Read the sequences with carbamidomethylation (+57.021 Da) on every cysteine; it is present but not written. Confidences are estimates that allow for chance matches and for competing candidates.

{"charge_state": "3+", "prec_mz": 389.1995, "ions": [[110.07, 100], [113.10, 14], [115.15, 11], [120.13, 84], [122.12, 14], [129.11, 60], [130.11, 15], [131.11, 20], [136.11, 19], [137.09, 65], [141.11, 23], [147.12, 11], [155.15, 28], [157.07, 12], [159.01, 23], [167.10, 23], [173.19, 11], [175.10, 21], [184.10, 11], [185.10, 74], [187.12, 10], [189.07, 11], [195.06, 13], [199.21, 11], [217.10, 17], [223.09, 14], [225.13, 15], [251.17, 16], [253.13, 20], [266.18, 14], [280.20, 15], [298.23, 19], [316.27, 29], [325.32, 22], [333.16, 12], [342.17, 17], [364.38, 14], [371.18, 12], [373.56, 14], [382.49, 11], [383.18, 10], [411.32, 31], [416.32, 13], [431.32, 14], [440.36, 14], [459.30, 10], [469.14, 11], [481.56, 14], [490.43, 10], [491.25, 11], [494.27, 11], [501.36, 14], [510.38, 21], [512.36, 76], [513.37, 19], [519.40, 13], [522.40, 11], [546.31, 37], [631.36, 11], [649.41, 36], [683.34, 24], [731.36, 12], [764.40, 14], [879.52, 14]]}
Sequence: GAGTDDHTLIR(+10.01)
Est. probability: 0.99
Chemical formula: C41[13C]6H78N12[15N]4O18
Precursor mass error: +0.3 ppm
Explained intensity: 39%
Source protein: Annexin A5 (ANXA5, P08758)
Organism: Homo sapiens
Neutral mass: 1164.577 Da
Residues whose order the peaks leave open: G1-A2, G3-T4
Assignments: 110.07 -> Imm-H | 512.36 -> y4 | 185.10 -> y1 | 129.11 -> b2 | 649.41 -> y5 | 411.32 -> y3 | 167.10 -> y1-H2O | 325.32 -> y5²⁺ | 513.37 -> y4 isotope | 298.23 -> y2 | 280.20 -> y2-H2O | 440.36 -> y7²⁺ | 879.52 -> y7 | 764.40 -> y6 | 519.40 -> y9²⁺ | 491.25 -> b10²⁺ or y8²⁺

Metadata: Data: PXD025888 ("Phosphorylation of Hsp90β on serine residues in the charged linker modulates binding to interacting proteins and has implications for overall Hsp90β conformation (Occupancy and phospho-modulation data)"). Sample organism: Homo sapiens. What were the spectra measured on? Orbitrap Fusion. Expect fragment mass errors of up to 0.5 m/z.